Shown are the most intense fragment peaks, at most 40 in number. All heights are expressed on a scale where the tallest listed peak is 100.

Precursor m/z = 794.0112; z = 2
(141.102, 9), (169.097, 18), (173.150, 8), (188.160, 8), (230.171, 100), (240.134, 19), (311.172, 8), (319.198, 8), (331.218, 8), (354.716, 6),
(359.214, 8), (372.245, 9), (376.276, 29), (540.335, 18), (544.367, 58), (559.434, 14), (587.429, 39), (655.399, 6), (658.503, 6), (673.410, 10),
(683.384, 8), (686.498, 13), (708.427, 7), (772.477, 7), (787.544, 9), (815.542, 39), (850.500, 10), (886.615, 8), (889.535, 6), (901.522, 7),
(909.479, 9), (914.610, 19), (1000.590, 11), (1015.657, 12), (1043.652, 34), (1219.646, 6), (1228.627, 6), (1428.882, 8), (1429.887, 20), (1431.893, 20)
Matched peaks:
376.276  y1 +K(+229.16)
544.367  y3 +PA
673.410  y4 +E
772.477  y5 +V
901.522  y6 +E
1000.590  y7 +V
587.429  b1 +(+229.16)-K(+229.16)
686.498  b2 +V
815.542  b3 +E
914.610  b4 +V
1043.652  b5 +E
655.399  y4-H2O
559.434  a1
658.503  a2
787.544  a3
886.615  a4
1015.657  a5
141.102  internal PA-CO
169.097  internal PA
230.171  tag ion
Best hit: (+229.16)-K(+229.16)VEVEPAK(+229.16)
Estimated probability: 99%
Molecular formula: C64[13C]12H130N13[15N]3O19
Intensity explained: 69%
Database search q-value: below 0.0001
Protein match: Titin (Ttn, A2ASS6)
Protein's organism: Mus musculus
Neutral mass: 1586.008 Da
Order taken from the database: P6-A7

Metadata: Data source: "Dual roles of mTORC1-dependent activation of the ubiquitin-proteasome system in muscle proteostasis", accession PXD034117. The sample comes from Mus musculus. The sample: material: skeletal muscle. Proteolysis was carried out with trypsin. The data come from Q Exactive HF.